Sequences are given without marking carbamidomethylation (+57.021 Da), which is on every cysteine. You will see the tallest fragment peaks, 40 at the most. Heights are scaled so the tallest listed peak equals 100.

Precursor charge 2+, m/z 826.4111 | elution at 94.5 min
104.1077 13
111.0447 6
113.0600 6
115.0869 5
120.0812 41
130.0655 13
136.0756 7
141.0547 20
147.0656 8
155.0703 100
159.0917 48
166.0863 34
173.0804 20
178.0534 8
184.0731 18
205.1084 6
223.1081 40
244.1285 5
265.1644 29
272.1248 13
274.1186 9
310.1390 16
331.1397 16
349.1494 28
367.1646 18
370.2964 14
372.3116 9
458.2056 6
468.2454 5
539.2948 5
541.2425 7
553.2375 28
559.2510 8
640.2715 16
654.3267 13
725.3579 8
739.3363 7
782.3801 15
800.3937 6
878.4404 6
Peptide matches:
1. DGVWTLAGIVSWGSGF, high
Mods: none
Matched intensity: 56%
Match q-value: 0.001
Source protein: Chymotrypsinogen B (Ctrb1, Q9CR35)
Protein's organism: Mus musculus
Neutral mass: 1650.808 Da
Stretches of unproven order: D1-V3, L6-G8
Fragment assignments:
- W immonium, 159.09
- F immonium, 120.08
- y2, 223.11
- y1, 166.09
- y4-H2O, 349.15
- y5, 553.24
- y4, 367.16
- y3, 310.14
- y6, 640.27
- internal-SWG, 331.14
- b8-H2O, 782.38
- b3, 272.12
- b6-H2O, 654.33
- internal-SW, 274.12
- b7-H2O, 725.36
- b5, 559.25
- b5-H2O, 541.24
- y7, 739.34
- b4, 458.21
- b8, 800.39
- a3, 244.13

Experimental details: The specimen is from Mus musculus. Sample details: extract: 80% acetonitrile supernatant, HLB solid phase extraction, reduced and alkylated peptides. These are peptides measured without any protease digest. Instrument | Q Exactive.